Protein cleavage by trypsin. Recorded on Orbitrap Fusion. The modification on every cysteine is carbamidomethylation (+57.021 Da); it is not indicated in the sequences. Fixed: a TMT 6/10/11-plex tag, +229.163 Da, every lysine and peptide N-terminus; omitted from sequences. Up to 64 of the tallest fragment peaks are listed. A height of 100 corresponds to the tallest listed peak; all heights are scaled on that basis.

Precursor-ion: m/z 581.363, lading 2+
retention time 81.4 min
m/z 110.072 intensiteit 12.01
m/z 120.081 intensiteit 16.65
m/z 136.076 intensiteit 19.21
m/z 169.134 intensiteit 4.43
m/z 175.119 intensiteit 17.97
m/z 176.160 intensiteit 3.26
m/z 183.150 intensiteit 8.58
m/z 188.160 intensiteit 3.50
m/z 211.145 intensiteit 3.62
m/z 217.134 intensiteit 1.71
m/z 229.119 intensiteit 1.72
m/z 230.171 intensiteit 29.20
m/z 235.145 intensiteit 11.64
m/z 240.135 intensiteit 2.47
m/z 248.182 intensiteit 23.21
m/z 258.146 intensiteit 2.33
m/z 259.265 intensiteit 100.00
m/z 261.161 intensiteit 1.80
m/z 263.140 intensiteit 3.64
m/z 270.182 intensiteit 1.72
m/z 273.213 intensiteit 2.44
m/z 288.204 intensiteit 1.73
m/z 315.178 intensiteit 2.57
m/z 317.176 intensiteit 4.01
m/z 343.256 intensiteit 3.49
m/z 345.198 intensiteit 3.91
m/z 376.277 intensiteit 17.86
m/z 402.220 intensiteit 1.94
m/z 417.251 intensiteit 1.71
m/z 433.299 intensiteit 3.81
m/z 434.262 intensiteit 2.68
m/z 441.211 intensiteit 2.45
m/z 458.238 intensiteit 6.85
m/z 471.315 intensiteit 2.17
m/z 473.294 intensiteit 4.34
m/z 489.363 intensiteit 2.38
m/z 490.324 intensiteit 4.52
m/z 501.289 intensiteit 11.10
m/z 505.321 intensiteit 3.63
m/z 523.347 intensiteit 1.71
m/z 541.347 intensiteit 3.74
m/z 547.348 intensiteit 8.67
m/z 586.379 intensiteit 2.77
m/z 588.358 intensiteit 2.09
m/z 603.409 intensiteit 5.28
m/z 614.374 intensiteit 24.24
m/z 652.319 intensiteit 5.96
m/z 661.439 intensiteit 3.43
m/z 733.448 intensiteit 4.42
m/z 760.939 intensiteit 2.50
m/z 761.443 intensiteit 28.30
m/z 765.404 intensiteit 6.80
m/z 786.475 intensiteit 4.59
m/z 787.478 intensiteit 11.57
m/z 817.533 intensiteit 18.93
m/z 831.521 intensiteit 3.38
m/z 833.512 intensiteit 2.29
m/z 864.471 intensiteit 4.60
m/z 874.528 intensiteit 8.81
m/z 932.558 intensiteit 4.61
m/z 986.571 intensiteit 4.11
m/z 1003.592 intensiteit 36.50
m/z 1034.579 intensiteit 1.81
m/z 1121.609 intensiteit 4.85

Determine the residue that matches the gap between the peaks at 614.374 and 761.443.
The distance between the peaks is 147.069, which fits the residue mass of phenylalanine (F), 147.068.

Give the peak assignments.
imm(F) at 120.081, y1 at 175.119, whole tag at 230.171, internal GVL at 270.182, y2 at 288.204, b1 at 345.198, b2 at 402.220, internal GVLF at 417.251, a3 at 473.294, b3 at 501.289, a4 at 586.379, b4 at 614.374, y5 at 661.439, a5 at 733.448, b5 at 761.443, y7 at 817.533, b6 at 874.528

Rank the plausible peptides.
DGVLFILR
Estimated confidence: firm

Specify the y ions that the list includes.
y1, y2, y5 and y7.

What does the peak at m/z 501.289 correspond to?
The peak at m/z 501.289 comes from b3, that is, the first 3 residues (DGV), charge 1+.